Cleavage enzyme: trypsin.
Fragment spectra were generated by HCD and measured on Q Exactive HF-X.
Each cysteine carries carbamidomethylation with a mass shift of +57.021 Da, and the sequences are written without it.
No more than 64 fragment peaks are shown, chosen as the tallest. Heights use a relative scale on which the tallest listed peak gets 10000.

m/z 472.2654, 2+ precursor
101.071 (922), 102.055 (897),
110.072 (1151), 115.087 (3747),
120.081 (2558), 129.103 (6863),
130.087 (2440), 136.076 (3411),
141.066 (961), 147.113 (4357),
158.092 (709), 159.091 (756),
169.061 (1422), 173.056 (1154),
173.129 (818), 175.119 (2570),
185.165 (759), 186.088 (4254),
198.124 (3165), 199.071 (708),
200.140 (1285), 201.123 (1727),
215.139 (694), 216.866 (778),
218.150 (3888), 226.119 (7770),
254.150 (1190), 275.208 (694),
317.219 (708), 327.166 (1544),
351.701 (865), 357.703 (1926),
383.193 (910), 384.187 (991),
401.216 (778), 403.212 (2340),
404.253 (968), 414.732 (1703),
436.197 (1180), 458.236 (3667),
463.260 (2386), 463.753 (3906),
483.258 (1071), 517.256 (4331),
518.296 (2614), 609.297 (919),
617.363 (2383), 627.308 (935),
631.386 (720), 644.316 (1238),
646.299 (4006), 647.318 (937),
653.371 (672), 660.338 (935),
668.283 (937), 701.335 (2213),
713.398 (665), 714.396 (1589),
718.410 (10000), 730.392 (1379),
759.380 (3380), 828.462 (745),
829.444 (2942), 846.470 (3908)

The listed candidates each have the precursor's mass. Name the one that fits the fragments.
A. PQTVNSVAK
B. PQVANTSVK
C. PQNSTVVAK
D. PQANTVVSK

A, i.e. PQTVNSVAK. Counting the matched b and y ions gives 11 for A, 4 for B, 7 for C and 4 for D.

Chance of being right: 0.99
Fragment assignments: 147.113 [y(1)], 218.150 [y(2)], 317.219 [y(3)], 404.253 [y(4)], 518.296 [y(5)], 617.363 [y(6)], 718.410 [y(7)], 846.470 [y(8)], 226.119 [b(2)], 327.166 [b(3)], 627.308 [b(6)], 129.103 [y(1)-H2O], 130.087 [y(1)-NH3], 200.140 [y(2)-H2O], 201.123 [y(2)-NH3], 828.462 [y(8)-H2O], 829.444 [y(8)-NH3], 414.732 [y(8)-H2O²⁺], 609.297 [b(6)-H2O], 198.124 [a(2)], 463.260 [precursor-H2O²⁺], 463.753 [precursor-NH3²⁺], 101.071 [Q immonium]